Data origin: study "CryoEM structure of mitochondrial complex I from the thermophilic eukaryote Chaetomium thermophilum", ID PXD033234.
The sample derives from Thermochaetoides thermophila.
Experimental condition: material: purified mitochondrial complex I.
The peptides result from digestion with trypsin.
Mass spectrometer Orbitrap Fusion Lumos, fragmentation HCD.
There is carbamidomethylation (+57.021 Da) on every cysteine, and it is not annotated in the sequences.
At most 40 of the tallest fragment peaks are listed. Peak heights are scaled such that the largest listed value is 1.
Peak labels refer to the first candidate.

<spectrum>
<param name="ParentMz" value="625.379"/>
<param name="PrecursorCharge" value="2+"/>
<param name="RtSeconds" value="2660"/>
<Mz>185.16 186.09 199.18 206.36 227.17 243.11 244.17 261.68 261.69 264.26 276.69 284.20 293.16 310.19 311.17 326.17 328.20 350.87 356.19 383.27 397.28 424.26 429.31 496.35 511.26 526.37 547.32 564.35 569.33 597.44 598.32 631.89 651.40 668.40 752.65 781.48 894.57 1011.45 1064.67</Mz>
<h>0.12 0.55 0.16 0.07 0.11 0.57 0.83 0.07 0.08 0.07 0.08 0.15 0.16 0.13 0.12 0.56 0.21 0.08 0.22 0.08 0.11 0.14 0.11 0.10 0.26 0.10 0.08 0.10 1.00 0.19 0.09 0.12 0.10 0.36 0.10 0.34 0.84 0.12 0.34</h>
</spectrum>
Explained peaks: y2+ = 244.17; y5+ = 569.33; y6+ = 668.40; y7+ = 781.48; y8+ = 894.57; y10+ = 1064.67; b2+ = 186.09; b3+ = 243.11; b4+ = 356.19; b6-H2O+ = 564.35; a4+ = 328.20; internal II-CO = 199.18; internal II = 227.17; internal GII = 284.20; internal PLD = 326.17; internal GIIL = 397.28
Likeliest peptide: GQGIILVPLDPK [99%]
Modified residues: none
Elemental formula: C58H100N14O16
Explained intensity: 71%
Measured neutral mass: 1248.743 Da